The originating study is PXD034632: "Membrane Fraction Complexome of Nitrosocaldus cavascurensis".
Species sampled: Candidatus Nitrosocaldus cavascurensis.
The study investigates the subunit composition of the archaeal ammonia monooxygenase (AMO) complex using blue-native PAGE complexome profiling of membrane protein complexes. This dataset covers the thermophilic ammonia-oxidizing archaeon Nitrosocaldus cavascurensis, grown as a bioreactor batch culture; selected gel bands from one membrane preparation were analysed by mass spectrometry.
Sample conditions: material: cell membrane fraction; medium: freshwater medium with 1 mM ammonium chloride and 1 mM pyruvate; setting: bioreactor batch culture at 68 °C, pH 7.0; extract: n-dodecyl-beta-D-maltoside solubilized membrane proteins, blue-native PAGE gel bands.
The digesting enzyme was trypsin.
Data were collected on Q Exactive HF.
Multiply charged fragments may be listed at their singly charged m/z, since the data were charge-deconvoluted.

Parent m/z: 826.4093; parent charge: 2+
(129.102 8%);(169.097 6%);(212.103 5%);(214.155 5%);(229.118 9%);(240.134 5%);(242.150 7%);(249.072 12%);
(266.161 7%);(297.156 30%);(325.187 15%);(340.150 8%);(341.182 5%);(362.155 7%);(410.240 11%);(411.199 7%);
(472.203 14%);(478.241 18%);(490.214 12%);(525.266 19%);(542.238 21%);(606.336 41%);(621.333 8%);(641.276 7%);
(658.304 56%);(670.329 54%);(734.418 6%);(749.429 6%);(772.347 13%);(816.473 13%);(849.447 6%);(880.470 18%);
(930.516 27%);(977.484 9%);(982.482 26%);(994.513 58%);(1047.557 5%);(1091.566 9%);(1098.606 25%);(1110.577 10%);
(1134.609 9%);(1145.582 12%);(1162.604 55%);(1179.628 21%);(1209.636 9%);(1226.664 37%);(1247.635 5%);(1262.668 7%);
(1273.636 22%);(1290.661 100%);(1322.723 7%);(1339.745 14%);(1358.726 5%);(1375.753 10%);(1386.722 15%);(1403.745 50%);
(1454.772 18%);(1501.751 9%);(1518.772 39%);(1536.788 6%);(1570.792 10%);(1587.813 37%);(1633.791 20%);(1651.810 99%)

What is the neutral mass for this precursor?
First m/z − 1.00728, then × 2: 1650.804 Da.

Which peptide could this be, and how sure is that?
KEM[+15.9949]HKPINPAQLDD 0.99

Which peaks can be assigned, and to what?
169.097 internal PA, 212.103 internal NP, 214.155 internal QL-CO, 229.118 internal LD, 240.134 b2-H2O, 242.150 internal QL, 249.072 y2, 266.161 internal HK, 297.156 internal PAQ, 325.187 internal PIN, 341.182 b3-CH4SO, 362.155 y3, 410.240 internal PAQL, 411.199 internal NPAQ, 472.203 y4-H2O, 478.241 b4-CH4SO, 490.214 y4, 525.266 internal PAQLD, 542.238 b4, 606.336 b5-CH4SO, 621.333 internal PINPAQ, 641.276 y6-NH3, 658.304 y6, 670.329 b5, 772.347 y7, 816.473 b7-CH4SO, 880.470 b7, 930.516 b8-CH4SO, 977.484 b8-NH3, 982.482 y9, 994.513 b8, 1091.566 b9, 1098.606 b10-CH4SO, 1110.577 y10, 1134.609 a10, 1145.582 b10-NH3, 1162.604 b10, 1226.664 b11-CH4SO, 1247.635 y11, 1262.668 a11, 1273.636 b11-NH3, 1290.661 b11, 1339.745 b12-CH4SO, 1375.753 a12, 1386.722 b12-NH3, 1403.745 b12, 1454.772 b13-CH4SO, 1501.751 b13-NH3, 1518.772 b13, 1651.810 prec

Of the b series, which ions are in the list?
b4, b5, b7, b8, b9, b10, b11, b12 and b13.

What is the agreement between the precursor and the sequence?
Calc. m/z 826.4091, error +0.3 ppm.

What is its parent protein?
YNCE-like beta-propeller domain-containing protein (NCAV_0415, A0A2K5APS5), residues 490 to 503.